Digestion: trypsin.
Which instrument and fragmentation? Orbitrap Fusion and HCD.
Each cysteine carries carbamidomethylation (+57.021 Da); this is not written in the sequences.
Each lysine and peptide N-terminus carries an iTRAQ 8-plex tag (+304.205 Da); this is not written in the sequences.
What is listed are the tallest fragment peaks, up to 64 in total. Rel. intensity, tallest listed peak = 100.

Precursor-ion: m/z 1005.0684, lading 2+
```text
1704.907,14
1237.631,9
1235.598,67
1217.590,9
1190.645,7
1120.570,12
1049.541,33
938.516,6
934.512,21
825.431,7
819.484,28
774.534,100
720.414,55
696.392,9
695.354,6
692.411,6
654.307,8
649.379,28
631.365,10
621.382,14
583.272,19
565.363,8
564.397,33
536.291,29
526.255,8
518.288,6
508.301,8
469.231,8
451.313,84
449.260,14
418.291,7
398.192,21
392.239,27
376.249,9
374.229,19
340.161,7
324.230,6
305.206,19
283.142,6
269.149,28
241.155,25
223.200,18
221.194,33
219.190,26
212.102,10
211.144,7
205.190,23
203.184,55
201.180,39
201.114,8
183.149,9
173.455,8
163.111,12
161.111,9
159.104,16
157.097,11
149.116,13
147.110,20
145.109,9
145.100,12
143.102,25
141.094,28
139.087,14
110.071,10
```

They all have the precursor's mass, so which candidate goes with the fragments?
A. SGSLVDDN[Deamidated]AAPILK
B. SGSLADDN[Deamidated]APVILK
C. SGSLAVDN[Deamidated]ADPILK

C fits best. b and y ions matched in the spectrum: 8 for A, 7 for B and 14 for C.

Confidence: 0.99
Fragment ions: 774.534 [y4], 451.313 [y1], 1235.598 [b10], 720.414 [b5], 564.397 [y2], 1049.541 [b8], 536.291 [b3], 819.484 [b6], 649.379 [b4], 392.239 [b1], 934.512 [b7], 621.382 [a4], 449.260 [b2], 1120.570 [b9], 631.365 [b4-H2O], 1217.590 [b10-H2O], 183.149 [PI-CO internal], 508.301 [a3], 211.144 [PI internal], 1190.645 [y8], 518.288 [b3-H2O]